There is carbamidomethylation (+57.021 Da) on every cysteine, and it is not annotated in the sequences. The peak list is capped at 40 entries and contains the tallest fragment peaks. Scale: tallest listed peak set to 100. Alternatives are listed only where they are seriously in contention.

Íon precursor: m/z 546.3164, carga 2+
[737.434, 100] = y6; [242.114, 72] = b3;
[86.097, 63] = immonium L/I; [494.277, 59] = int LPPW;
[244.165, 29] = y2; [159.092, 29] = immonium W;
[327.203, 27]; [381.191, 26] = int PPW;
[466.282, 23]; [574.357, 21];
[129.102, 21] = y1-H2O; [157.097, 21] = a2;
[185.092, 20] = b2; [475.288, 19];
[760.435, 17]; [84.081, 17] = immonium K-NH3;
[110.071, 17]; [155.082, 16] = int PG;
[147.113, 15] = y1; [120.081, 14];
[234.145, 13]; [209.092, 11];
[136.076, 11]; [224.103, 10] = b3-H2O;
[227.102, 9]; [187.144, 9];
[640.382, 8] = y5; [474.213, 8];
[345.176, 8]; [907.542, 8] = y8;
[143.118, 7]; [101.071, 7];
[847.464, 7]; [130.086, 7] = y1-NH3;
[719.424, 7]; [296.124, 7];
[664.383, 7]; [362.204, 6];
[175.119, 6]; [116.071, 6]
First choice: SPGLPPWIPK
Confidence in the match: almost certain
Runners-up: n/a
Modified residues: none
Molecular formula: C54H82N12O12
Monoisotopic mass: 1090.6175 Da
Precursor error: +0.7 ppm
From protein: Leukotriene A4 hydrolase (M01 family) (G4M023)
Protein positions: 447-456
Organism: Schistosoma mansoni
Order taken from the database: S1-P2, P6-I8

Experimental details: The sample material stems from Schistosoma mansoni. Recorded for this sample: material: esophageal fragment; time: adult, 45 days after mouse infection. Digested with trypsin.